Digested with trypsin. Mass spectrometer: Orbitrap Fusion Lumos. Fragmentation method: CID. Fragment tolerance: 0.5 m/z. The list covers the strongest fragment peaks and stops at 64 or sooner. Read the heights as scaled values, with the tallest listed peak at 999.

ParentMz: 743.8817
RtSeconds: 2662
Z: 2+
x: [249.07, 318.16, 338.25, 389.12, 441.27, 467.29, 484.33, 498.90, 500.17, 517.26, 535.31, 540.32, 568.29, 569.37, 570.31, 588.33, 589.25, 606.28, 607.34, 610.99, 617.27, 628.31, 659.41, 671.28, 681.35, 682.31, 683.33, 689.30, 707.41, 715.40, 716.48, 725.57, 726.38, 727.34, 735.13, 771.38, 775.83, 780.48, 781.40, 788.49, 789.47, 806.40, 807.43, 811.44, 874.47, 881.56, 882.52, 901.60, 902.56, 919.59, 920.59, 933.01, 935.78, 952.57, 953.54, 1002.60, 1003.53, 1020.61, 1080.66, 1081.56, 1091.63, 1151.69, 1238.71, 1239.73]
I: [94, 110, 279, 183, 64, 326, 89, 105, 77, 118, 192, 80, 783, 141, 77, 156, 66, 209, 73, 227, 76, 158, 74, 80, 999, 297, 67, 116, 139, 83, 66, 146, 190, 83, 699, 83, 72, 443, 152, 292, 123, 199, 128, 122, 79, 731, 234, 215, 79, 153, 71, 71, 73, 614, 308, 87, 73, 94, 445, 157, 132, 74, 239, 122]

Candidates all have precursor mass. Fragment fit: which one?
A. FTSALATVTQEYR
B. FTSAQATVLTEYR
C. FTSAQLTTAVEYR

Select B (FTSAQATVLTEYR). For the b and y ions, the match counts are 9 for A, 19 for B and 10 for C.

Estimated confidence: very strong
Peak labels: 249.07 b2, 318.16 b3-H2O, 338.25 y2, 441.27 y7++, 467.29 y3, 517.26 b5-H2O, 535.31 b5, 568.29 y4, 569.37 y4 iso1, 588.33 b6-H2O, 606.28 b6, 607.34 b6 iso1, 610.99 y11-H2O++, 681.35 y5, 682.31 y5 iso1, 689.30 b7-H2O, 707.41 b7, 735.13 p-H2O++, 780.48 y6, 781.40 y6 iso1, 788.49 b8-H2O, 806.40 b8, 807.43 b8 iso1, 881.56 y7, 882.52 y7 iso1, 901.60 b9-H2O, 919.59 b9, 920.59 b9 iso1, 952.57 y8, 953.54 y8 iso1, 1002.60 b10-H2O, 1020.61 b10, 1080.66 y9, 1081.56 y9 iso1, 1151.69 y10, 1238.71 y11, 1239.73 y11 iso1